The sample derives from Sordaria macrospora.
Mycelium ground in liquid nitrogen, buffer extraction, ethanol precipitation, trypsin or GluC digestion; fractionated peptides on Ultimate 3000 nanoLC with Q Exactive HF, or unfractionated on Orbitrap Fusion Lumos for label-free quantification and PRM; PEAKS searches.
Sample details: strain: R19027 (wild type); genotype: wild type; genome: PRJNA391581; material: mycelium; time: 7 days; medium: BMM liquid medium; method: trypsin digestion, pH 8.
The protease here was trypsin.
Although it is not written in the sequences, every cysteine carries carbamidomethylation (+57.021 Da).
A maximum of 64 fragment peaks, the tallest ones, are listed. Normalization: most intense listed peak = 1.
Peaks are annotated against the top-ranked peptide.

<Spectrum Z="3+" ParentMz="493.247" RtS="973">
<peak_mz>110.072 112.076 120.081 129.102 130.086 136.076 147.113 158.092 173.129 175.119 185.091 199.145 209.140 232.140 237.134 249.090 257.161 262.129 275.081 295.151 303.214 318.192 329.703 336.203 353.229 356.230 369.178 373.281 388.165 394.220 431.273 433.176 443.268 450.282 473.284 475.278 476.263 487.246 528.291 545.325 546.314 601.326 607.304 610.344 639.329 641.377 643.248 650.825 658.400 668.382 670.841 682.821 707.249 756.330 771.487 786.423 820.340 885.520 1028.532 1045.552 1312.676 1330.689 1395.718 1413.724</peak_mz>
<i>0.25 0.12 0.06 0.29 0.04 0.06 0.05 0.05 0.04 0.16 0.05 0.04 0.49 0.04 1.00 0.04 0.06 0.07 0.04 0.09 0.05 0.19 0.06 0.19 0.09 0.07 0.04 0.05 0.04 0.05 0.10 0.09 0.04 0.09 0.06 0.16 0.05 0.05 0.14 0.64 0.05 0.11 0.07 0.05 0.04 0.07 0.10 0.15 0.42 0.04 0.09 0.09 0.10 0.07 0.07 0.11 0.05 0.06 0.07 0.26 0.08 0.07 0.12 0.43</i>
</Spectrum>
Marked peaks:
175.119 → y1
303.214 → y2
431.273 → y3
658.400 → y5
329.703 → y5^2
771.487 → y6
885.520 → y7
443.268 → y7^2
1045.552 → y8
601.326 → y9^2
1330.689 → y10
433.176 → b3
707.249 → b5
820.340 → b6
158.092 → y1-NH3
528.291 → y4-NH3
641.377 → y5-NH3
1028.532 → y8-NH3
1312.676 → y10-H2O
369.178 → b3-CH4SO
643.248 → b5-CH4SO
756.330 → b6-CH4SO
249.090 → a2
487.246 → parent-H2O^3
388.165 → CNL internal
Ranked matches:
#1 M(ox)EK(fo)CNLLNQKR | 65%
#2 (fo)-M(ox)EKCNLLNQKR | 20%
Protein: Uncharacterized protein (SMACR_08587, A0A8S8ZQQ9)
Residues: 69-79
Taxon: Sordaria macrospora
Neutral mass: 1476.719 Da